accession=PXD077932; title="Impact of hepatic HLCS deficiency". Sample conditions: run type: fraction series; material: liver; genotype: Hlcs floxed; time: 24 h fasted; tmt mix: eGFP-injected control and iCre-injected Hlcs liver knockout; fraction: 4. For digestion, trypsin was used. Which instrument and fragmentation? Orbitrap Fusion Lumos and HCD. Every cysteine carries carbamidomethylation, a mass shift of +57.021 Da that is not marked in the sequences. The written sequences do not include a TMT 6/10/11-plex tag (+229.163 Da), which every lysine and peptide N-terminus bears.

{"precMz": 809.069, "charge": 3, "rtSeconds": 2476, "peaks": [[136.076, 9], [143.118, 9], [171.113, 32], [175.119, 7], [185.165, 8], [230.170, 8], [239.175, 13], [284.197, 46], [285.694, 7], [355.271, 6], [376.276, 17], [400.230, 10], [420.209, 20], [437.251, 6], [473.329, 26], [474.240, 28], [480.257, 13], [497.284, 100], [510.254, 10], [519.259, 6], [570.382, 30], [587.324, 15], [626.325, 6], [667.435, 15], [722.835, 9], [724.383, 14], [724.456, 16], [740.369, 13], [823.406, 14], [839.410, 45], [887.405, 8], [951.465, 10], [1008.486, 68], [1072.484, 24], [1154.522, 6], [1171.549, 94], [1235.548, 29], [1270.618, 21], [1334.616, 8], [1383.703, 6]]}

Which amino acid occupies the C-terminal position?
K, lysine.

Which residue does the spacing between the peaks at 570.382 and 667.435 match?
Observed difference: 97.053. Matching residue: proline (P). Residue mass: 97.053.

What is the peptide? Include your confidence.
EDIHDPTYQDEEGPPPK
Probability: 0.99
Other contenders: nothing close

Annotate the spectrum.
imm(Y)	136.076
whole tag	230.170
y(3)²⁺	285.694
y(1)	376.276
b(5)²⁺	420.209
y(2)	473.329
b(2)	474.240
b(7)-H2O²⁺	510.254
b(7)²⁺	519.259
y(3)	570.382
b(3)	587.324
y(4)	667.435
b(4)	724.383
y(5)	724.456
b(5)	839.410

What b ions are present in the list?
b2, b3, b4, b5 and b7.